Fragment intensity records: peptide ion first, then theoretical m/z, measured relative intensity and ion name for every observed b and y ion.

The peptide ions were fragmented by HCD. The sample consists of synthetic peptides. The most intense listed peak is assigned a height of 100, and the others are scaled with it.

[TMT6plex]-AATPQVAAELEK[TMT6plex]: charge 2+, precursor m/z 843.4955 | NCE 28
(301.207) 24 = b1 | (372.244) 37 = b2 | (376.276) 29 = y1 | (473.292) 100 = b3 | (505.318) 13 = y2 |
(607.353) 7 = y9(2+) | (618.402) 20 = y3 | (698.403) 10 = b5 | (747.445) 12 = y4 | (797.472) 21 = b6 |
(818.482) 20 = y5 | (868.509) 12 = b7 | (889.519) 29 = y6 | (939.546) 8 = b8 | (988.588) 9 = y7 |
(1068.589) 12 = b9 | (1116.646) 3 = y8 | (1181.673) 8 = b10 | (1213.699) 77 = y9 | (1310.715) 11 = b11 |
(1314.747) 13 = y10 | (1385.784) 11 = y11

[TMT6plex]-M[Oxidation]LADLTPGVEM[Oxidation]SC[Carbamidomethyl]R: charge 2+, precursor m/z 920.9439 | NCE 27
(175.119) 20 = y1 | (377.206) 40 = b1 | (490.290) 20 = b2 | (561.327) 20 = b3 | (569.217) 20 = y4 |
(676.354) 100 = b4 | (789.438) 40 = b5 | (890.485) 80 = b6 | (951.402) 80 = y8 | (1052.450) 20 = y9 |
(1165.534) 60 = y10

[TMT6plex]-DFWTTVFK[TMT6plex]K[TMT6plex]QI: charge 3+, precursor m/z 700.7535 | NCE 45
(132.102) 2 = y1 | (345.197) 100 = b1 | (492.266) 46 = b2 | (561.376) 7 = y5(2+) | (617.418) 20 = y3 |
(661.434) 4 = y7(2+) | (678.345) 24 = b3 | (711.958) 4 = y8(2+) | (779.393) 20 = b4 | (804.997) 3 = y9(2+) |
(880.440) 22 = b5 | (979.509) 9 = b6 | (1121.745) 5 = y5 | (1126.577) 6 = b7

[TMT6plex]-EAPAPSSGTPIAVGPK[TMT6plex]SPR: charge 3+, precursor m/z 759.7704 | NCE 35
(175.119) 7 = y1 | (272.172) 9 = y2 | (359.213) 67 = b1 | (407.261) 7 = y5(2+) | (430.250) 77 = b2 |
(435.772) 16 = y6(2+) | (485.306) 9 = y7(2+) | (520.824) 13 = y8(2+) | (527.303) 9 = b3 | (577.366) 2 = y9(2+) |
(598.340) 100 = b4 | (625.893) 81 = y10(2+) | (676.417) 7 = y11(2+) | (695.393) 2 = b5 | (704.927) 7 = y12(2+) |
(716.462) 2 = y4 | (748.443) 8 = y13(2+) | (782.425) 13 = b6 | (791.959) 5 = y14(2+) | (813.514) 17 = y5 |
(840.486) 57 = y15(2+) | (869.457) 7 = b7 | (870.536) 50 = y6 | (876.004) 11 = y16(2+) | (924.531) 48 = y17(2+) |
(926.478) 16 = b8 | (960.054) 21 = b16(2+) | (969.604) 26 = y7 | (1003.570) 2 = b17(2+) | (1027.526) 39 = b9 |
(1040.641) 33 = y8 | (1052.096) 6 = b18(2+) | (1153.725) 9 = y9 | (1237.663) 3 = b11 | (1250.778) 53 = y10 |
(1308.700) 4 = b12 | (1351.826) 3 = y11 | (1407.768) 2 = b13 | (1408.847) 6 = y12 | (1464.790) 1 = b14 |
(1495.879) 3 = y13 | (1582.911) 3 = y14 | (1679.964) 6 = y15 | (1751.001) 1 = y16

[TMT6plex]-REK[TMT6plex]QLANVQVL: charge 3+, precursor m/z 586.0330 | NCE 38
(132.102) 9 = y1 | (231.170) 7 = y2 | (436.790) 1 = b3(2+) | (500.819) 3 = b4(2+) | (515.314) 1 = b2 |
(557.361) 5 = b5(2+) | (592.879) 10 = b6(2+) | (649.901) 100 = b7(2+) | (699.435) 30 = b8(2+) | (763.464) 34 = b9(2+) |
(1298.794) 1 = b7 | (1370.820) 1 = y10

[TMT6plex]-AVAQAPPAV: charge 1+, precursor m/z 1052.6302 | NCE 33
(286.176) 12 = y3 | (301.207) 15 = b1 | (383.229) 73 = y4 | (400.276) 25 = b2 | (454.266) 2 = y5 |
(471.313) 28 = b3 | (599.371) 100 = b4 | (670.409) 99 = b5 | (767.461) 4 = b6 | (935.551) 2 = b8